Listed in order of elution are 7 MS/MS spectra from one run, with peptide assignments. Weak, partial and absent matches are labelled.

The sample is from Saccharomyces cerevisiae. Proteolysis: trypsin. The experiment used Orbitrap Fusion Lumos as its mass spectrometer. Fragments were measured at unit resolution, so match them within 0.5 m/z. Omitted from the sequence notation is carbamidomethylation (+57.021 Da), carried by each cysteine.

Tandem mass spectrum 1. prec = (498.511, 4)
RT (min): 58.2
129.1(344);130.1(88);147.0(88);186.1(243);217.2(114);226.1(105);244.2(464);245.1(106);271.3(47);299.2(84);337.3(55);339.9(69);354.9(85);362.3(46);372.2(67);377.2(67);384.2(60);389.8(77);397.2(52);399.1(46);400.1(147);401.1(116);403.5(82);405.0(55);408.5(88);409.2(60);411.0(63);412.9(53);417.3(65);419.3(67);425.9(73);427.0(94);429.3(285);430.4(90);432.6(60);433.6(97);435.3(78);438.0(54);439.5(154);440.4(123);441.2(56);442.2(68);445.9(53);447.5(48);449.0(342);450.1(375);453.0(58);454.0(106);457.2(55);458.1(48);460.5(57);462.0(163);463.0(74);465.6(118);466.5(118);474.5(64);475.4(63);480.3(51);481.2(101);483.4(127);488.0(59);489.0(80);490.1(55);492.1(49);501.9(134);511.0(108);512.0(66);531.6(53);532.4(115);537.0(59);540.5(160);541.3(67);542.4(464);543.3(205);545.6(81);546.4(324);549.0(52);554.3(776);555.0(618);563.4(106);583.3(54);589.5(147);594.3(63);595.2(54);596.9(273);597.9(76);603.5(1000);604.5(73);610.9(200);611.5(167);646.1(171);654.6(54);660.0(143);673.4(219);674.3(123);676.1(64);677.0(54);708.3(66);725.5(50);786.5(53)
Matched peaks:
147.0: y(1) +K
244.2: y(2) +P
372.2: y(3) +K
429.3: y(4) +G
542.4: y(5) +I
673.4: y(6) +M
786.5: y(7) +I
271.3: b(2) +RN
708.3: b(5) +S[Phospho]NR
511.0: b(9)++
546.4: b(10)++ +A
603.5: b(11)++ +N
660.0: b(12)++ +I
226.1: y(2)-H2O
462.0: b(9)-H3PO4++
501.9: b(9)-H2O++
554.3: b(11)-H3PO4++
610.9: b(12)-H3PO4++
129.1: a(1) or y(1)-H2O
430.4: y(4) M+1
543.3: y(5) M+1
674.3: y(6) M+1
Best candidate: RNS[Phospho]NRPGSAANIMIGKPK (prob. 70%); or RNSNRPGS[Phospho]AANIMIGKPK (prob. 25%)
The fragments leave the site open.

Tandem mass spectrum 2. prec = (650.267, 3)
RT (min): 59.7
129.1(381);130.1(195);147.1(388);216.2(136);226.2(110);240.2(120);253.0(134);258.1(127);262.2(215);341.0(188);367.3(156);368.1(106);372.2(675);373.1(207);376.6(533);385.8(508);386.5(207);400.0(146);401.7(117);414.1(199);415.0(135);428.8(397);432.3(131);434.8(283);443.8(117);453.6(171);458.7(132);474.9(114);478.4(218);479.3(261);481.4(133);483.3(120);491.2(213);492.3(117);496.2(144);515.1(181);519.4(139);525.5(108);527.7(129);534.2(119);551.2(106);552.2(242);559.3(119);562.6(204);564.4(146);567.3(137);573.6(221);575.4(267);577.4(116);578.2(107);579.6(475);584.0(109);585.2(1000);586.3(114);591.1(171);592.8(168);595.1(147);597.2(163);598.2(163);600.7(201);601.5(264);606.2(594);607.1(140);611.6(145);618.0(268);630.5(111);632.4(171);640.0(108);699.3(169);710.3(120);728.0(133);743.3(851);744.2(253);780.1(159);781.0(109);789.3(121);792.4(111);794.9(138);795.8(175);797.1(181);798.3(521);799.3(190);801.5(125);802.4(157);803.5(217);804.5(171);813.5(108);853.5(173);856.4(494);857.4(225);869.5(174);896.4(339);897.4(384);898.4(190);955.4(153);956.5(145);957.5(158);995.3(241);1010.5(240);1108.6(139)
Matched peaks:
147.1: y(1) +K
262.2: y(2) +D
491.2: y(4) +DN
606.2: y(5) +D
743.3: y(6) +H
372.2: y(6)++
856.4: y(7) +I
428.8: y(7)++
955.4: y(8) +V
478.4: y(8)++
527.7: y(9)++ +V
240.2: b(2)-H3PO4
258.1: b(5)-H3PO4++
896.4: b(8)-H3PO4
129.1: a(1) or y(1)-H2O
607.1: y(5) M+1
744.2: y(6) M+1
857.4: y(7) M+1
Best candidate: RT[Phospho]SSTDS[Phospho]VVIHDDNDK (prob. 50%); or RTSST[Phospho]DS[Phospho]VVIHDDNDK (prob. 25%); or RTS[Phospho]STDS[Phospho]VVIHDDNDK (prob. 10%); or RTSS[Phospho]TDS[Phospho]VVIHDDNDK (prob. 10%)
The fragments leave the site open.

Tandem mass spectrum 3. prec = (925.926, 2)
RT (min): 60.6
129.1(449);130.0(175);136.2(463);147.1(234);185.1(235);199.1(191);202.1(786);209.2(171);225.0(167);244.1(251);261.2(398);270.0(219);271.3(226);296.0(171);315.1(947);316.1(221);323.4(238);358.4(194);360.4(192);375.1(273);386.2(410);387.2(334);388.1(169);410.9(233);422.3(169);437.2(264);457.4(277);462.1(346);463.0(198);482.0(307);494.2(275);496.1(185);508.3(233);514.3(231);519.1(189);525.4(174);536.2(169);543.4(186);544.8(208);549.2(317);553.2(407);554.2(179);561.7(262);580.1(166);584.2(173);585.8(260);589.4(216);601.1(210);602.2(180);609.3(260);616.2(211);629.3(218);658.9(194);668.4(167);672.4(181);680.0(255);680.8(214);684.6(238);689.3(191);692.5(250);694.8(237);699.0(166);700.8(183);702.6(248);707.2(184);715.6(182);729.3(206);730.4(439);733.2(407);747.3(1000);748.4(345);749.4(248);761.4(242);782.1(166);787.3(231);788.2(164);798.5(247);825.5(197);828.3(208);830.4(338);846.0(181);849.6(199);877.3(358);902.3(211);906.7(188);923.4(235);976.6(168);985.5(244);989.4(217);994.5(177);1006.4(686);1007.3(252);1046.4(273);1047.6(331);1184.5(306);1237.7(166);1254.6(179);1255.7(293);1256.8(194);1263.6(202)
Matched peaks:
147.1: y(1) +K
261.2: y(2) +N
375.1: y(3) +N
462.1: y(4) +S
549.2: y(5) +S
747.3: y(7) +PT
733.2: y(13)++
825.5: y(15)++ +IA
202.1: b(2) +SN
315.1: b(3) +I
386.2: b(4) +A
707.2: b(7) +LAH
923.4: b(9) +SE
129.1: y(1)-H2O
244.1: y(2)-NH3
729.3: y(7)-H2O
830.4: y(8)-H3PO4
1046.4: y(10)-H3PO4
553.2: b(6)-NH3
689.3: b(7)-H2O
1006.4: b(10)-H3PO4
877.3: p-H3PO4++
554.2: b(6)-NH3 M+1
748.4: y(7) M+1
1007.3: b(10)-H3PO4 M+1
Best candidate: SNIALAHSET[Phospho]PTSSNNK (prob. 75%); or SNIALAHS[Phospho]ETPTSSNNK (prob. 20%)
The fragments leave the site open.

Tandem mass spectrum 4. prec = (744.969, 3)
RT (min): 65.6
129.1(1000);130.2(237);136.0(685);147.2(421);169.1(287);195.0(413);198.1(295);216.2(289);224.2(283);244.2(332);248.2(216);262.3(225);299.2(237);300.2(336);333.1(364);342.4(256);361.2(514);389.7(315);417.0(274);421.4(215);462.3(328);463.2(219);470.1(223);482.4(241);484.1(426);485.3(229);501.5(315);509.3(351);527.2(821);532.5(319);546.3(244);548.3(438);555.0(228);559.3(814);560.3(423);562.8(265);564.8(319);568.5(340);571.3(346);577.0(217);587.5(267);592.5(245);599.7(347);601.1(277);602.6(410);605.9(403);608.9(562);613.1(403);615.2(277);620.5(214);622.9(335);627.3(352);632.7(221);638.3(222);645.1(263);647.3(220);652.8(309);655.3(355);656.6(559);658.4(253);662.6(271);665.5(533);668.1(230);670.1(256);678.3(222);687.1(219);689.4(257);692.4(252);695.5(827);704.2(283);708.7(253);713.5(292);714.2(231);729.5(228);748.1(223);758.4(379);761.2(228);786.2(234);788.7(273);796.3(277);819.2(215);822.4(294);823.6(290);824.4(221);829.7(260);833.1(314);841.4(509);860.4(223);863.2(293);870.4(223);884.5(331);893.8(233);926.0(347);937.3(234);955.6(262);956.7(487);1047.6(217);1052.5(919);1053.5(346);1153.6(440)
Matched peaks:
333.1: y(3) +ASR
470.1: y(4) +H
300.2: y(5)++ +E
841.4: y(7) +QN
421.4: y(7)++
955.6: y(8) +N
1052.5: y(9) +P
527.2: y(9)++
1153.6: y(10) +T
786.2: y(13)++ +S[Phospho]SY
195.0: b(2) +GH
819.2: b(8)-H3PO4
136.0: immonium Y
1053.5: y(9) M+1
Best candidate: GHT[Phospho]SSIS[Phospho]SYTPNQNEHASR (prob. 20%); or GHT[Phospho]SS[Phospho]ISSYTPNQNEHASR (prob. 10%); or GHTSS[Phospho]IS[Phospho]SYTPNQNEHASR (prob. 10%); or GHTS[Phospho]SIS[Phospho]SYTPNQNEHASR (prob. 10%)
The fragments leave the site open.

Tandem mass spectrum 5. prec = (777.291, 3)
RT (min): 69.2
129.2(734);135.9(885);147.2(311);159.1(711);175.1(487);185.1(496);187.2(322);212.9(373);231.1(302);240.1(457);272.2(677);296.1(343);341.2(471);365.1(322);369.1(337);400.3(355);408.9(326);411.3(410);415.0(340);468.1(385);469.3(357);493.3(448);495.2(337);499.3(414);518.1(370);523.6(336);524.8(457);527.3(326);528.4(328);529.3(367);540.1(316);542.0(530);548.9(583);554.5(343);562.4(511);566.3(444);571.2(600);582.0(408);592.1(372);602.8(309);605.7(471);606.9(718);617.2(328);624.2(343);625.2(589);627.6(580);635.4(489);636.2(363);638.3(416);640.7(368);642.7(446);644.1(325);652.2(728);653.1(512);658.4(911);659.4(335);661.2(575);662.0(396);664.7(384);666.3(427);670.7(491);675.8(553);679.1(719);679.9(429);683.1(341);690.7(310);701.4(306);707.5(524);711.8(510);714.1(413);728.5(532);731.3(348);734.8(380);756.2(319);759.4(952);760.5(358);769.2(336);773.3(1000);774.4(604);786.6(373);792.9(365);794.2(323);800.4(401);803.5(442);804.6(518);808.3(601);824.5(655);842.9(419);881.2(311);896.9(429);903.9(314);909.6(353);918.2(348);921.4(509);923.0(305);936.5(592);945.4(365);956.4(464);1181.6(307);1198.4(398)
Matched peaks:
175.1: y(1) +R
272.2: y(2) +P
400.3: y(3) +K
529.3: y(4) +E
658.4: y(5) +E
773.3: y(6) +D
936.5: y(7) +Y
711.8: y(11)++
909.6: y(14)++ +LS[Phospho]D
231.1: b(2) +DD
135.9: immonium Y
659.4: y(5) M+1
774.4: y(6) M+1
Best candidate: DDS[Phospho]DLS[Phospho]DKDNEYDEEKPR (prob. 99%)

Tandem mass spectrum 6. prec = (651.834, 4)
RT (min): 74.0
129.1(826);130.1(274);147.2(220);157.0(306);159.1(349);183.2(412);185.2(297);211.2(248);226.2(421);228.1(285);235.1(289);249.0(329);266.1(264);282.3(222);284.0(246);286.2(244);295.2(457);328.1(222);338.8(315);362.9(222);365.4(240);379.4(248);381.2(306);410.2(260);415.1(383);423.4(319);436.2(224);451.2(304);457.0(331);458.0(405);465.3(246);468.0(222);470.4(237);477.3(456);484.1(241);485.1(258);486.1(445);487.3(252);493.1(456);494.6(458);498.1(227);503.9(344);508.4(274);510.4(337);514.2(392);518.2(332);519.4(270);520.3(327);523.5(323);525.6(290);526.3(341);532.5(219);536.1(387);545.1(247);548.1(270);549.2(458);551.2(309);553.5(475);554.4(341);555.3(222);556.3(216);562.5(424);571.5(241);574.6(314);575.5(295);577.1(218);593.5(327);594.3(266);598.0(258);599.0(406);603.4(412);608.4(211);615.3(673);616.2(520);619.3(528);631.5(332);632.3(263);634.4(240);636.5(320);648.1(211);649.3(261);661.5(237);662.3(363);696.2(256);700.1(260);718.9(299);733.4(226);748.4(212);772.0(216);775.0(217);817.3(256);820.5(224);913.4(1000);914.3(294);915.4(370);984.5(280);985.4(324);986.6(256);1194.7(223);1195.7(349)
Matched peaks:
147.2: y(1) +K
381.2: y(3) +SF
518.2: y(4) +H
615.3: y(5) +P
365.4: y(6)++ +N
913.4: y(8) +PS
984.5: y(9) +A
1194.7: y(11) +PI
598.0: y(11)++
662.3: y(12)++ +K
718.9: y(19)+++
249.0: b(2) +M[Oxidation]T
451.2: b(4) +DS
129.1: y(1)-H2O
914.3: y(8) M+1
Best candidate: M[Oxidation]TDSVLVKS[Phospho]PQKPIAPSNPHSFK (prob. 85%); or M[Oxidation]TDS[Phospho]VLVKSPQKPIAPSNPHSFK (prob. 10%)
The fragments leave the site open.

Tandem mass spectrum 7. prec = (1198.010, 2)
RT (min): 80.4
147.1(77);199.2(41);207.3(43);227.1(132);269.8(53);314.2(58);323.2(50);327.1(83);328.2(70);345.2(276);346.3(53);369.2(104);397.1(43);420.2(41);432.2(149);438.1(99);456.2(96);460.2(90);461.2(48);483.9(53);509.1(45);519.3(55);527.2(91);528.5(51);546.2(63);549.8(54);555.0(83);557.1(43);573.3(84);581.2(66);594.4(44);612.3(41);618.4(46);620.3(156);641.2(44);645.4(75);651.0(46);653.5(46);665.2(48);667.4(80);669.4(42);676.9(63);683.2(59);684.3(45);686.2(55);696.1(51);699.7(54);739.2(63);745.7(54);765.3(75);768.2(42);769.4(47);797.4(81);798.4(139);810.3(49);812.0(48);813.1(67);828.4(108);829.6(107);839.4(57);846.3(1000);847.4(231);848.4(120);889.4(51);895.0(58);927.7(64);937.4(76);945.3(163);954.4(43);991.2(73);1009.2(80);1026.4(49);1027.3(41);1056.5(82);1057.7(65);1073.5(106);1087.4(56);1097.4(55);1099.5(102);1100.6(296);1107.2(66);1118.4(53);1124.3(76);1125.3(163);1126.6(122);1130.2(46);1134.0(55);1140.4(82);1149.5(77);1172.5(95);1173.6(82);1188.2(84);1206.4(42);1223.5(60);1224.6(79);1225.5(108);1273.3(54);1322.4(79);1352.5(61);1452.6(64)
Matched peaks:
147.1: y(1) +K
345.2: y(3) +PT
432.2: y(4) +S
519.3: y(5) +S
620.3: y(6) +T
846.3: y(8) +PE
945.3: y(9) +V
1073.5: y(10) +Q
1172.5: y(11) +V
369.2: b(4)
765.3: b(7) +S[Phospho]ND
1009.2: b(9) +ED
1124.3: b(10) +D
1322.4: b(12) +VV
327.1: y(3)-H2O
828.4: y(8)-H2O
1056.5: y(10)-NH3
438.1: b(5)-H3PO4
991.2: b(9)-H2O
1026.4: b(10)-H3PO4
1107.2: b(10)-NH3
1125.3: b(11)-H3PO4
1206.4: b(11)-NH3
1224.6: b(12)-H3PO4
1352.5: b(13)-H3PO4
847.4: y(8) M+1
1057.7: y(10)-NH3 M+1
1173.6: y(11) M+1
Best candidate: SGSHS[Phospho]NDEDDVVQVPETSSPTK (prob. 75%); or SGS[Phospho]HSNDEDDVVQVPETSSPTK (prob. 10%); or S[Phospho]GSHSNDEDDVVQVPETSSPTK (prob. 10%)
The fragments leave the site open.